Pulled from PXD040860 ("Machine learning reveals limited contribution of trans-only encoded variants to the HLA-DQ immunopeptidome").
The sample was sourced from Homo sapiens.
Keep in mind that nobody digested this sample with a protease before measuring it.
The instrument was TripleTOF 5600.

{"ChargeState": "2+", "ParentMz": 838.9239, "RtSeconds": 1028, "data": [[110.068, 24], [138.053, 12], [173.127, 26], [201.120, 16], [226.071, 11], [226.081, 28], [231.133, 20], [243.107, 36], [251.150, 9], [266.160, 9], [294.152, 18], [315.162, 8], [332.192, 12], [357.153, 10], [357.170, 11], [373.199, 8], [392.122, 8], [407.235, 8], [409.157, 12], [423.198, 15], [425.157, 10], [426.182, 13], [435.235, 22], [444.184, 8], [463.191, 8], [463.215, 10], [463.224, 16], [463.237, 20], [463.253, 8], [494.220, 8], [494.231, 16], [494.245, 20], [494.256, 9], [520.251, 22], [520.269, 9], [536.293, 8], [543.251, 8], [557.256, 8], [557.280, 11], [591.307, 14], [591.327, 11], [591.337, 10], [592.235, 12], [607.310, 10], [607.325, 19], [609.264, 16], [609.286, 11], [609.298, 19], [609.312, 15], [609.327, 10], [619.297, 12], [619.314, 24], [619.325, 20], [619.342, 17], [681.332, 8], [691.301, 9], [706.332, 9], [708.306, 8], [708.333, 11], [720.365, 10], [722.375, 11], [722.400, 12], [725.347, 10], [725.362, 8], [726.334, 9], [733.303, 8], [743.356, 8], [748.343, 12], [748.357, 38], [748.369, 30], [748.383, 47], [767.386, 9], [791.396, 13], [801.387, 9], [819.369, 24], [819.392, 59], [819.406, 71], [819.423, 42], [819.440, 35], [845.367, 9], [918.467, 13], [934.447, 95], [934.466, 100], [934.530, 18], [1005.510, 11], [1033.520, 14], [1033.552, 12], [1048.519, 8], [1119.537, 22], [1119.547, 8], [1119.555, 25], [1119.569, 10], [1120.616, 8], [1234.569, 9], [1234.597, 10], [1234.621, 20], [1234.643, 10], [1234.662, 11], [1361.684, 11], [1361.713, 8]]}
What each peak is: 110.07 -> imm. H, 173.13 -> a2, 201.12 -> b2, 294.15 -> internal HGV, 315.16 -> b3, 357.15 -> internal NQN, 357.17 -> internal GVEA, 407.24 -> internal IHGV, 423.20 -> internal DIHG, 426.18 -> b4-NH3, 444.18 -> internal NQNS, 463.22 -> internal PDIH, 520.25 -> internal PDIHG, 557.26 -> b5, 609.29 -> y12-NH3++, 609.30 -> y6, 619.31 -> internal PDIHGV, 681.33 -> b13++, 722.38 -> y7, 725.36 -> b7-H2O, 726.33 -> b7-NH3, 743.36 -> b7, 819.41 -> y8-H2O, 934.47 -> y9, 1033.52 -> y10, 1234.60 -> y12, 1361.68 -> b13
Assignment: SLNQNSVPDIHGVEAP
Assignment confidence: high, 99%
Elemental formula: C71H113N21O26; Bonds covered: 9 of 15